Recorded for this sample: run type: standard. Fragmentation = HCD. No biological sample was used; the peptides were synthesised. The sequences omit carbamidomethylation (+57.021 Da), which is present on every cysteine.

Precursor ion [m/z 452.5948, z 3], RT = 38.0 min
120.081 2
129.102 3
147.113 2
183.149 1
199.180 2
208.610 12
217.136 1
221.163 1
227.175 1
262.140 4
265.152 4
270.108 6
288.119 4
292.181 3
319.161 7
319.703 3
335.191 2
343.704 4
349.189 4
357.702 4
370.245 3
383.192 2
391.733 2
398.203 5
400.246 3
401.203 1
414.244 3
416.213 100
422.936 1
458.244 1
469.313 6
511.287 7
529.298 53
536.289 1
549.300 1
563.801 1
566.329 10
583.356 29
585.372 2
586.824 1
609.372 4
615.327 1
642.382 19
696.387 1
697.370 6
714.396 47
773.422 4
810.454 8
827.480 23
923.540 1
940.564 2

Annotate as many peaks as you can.
* 147.113 = y(1)+
* 262.140 = y(2)+
* 319.161 = y(3)+
* 416.213 = y(4)+
* 208.610 = y(4)++
* 529.298 = y(5)+
* 265.152 = y(5)++
* 642.382 = y(6)+
* 773.422 = y(7)+
* 370.245 = b(3)+
* 469.313 = b(4)+
* 583.356 = b(5)+
* 292.181 = b(5)++
* 714.396 = b(6)+
* 357.702 = b(6)++
* 827.480 = b(7)+
* 414.244 = b(7)++
* 940.564 = b(8)+
* 129.102 = y(1)-H2O+
* 398.203 = y(4)-H2O+
* 511.287 = y(5)-H2O+
* 120.081 = b(2)-H2O++
* 566.329 = b(5)-NH3+
* 696.387 = b(6)-H2O+
* 697.370 = b(6)-NH3+
* 349.189 = b(6)-NH3++
* 810.454 = b(7)-NH3+
* 923.540 = b(8)-NH3+
* 199.180 = internal LL-CO
* 227.175 = internal LL
* 270.108 = internal PGD
* 383.192 = internal LPGD
* 458.244 = internal LVNM

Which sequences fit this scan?
1. KQLVNMLLPGDK - 0.99

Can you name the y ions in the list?
y1, y2, y3, y4, y5, y6 and y7.

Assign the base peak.
m/z 416.213 represents y(4)+, namely the last 4 residues (PGDK), charge 1+.